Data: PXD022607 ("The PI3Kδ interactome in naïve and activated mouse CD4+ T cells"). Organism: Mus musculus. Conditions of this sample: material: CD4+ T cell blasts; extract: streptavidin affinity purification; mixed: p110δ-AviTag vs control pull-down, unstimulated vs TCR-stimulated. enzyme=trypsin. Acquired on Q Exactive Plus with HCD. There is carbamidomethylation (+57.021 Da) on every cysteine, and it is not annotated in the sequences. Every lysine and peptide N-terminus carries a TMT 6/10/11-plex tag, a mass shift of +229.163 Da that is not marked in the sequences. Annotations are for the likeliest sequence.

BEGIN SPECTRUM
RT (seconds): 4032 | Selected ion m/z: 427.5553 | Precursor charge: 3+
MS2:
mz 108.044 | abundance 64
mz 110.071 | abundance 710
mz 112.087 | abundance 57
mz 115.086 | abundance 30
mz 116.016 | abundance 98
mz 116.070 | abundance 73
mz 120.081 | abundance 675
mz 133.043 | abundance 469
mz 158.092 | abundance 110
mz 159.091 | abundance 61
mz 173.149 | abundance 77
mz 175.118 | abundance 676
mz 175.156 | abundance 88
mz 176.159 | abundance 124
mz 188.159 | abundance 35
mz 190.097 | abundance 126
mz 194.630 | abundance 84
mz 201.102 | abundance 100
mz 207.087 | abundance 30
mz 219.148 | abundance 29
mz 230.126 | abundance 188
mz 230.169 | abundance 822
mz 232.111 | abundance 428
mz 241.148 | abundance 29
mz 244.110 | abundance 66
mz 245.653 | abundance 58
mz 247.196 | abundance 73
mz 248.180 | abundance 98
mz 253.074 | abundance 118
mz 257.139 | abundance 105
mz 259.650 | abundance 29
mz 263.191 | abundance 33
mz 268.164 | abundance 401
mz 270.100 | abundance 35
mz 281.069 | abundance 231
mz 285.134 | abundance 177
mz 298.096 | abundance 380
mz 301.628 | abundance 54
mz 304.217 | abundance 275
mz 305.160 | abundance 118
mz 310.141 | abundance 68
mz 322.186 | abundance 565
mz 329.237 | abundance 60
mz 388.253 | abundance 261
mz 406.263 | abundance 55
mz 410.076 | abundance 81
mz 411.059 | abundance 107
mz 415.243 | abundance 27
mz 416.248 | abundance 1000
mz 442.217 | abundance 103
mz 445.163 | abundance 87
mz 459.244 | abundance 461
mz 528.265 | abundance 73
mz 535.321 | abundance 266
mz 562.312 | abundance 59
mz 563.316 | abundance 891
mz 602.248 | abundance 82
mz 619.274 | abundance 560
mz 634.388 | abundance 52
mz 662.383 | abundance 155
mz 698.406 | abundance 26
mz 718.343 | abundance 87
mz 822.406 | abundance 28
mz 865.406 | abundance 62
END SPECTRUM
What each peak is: 175.118 [y1+ +R] | 322.186 [y2+ +F] | 459.244 [y3+ +H] | 230.126 [y3++] | 619.274 [y4+ +C] | 310.141 [y4++] | 718.343 [y5+ +V] | 865.406 [y6+ +F] | 416.248 [b1+ +W] | 563.316 [b2+ +F] | 662.383 [b3+ +V] | 822.406 [b4+ +C] | 158.092 [y1-NH3+] | 305.160 [y2-NH3+] | 442.217 [y3-NH3+] | 602.248 [y4-NH3+] | 301.628 [y4-NH3++] | 388.253 [a1+] | 535.321 [a2+] | 634.388 [a3+] | 257.139 [internal HF-CO] | 270.100 [internal CH-CO] | 285.134 [internal HF] | 298.096 [internal CH] | 445.163 [internal CHF] | 110.071 [imm(H)] | 112.087 [imm(R-NH3)] | 120.081 [imm(F)] | 133.043 [imm(C(cam))] | 159.091 [imm(W)] | 230.169 [cleaved tag]
What it could be:
- WFVCHFR 99%
Mods: only the fixed ones | Theoretical neutral mass: 1279.6487 Da | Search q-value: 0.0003 | Measured neutral mass: 1279.644 Da | Order not shown by the fragments: none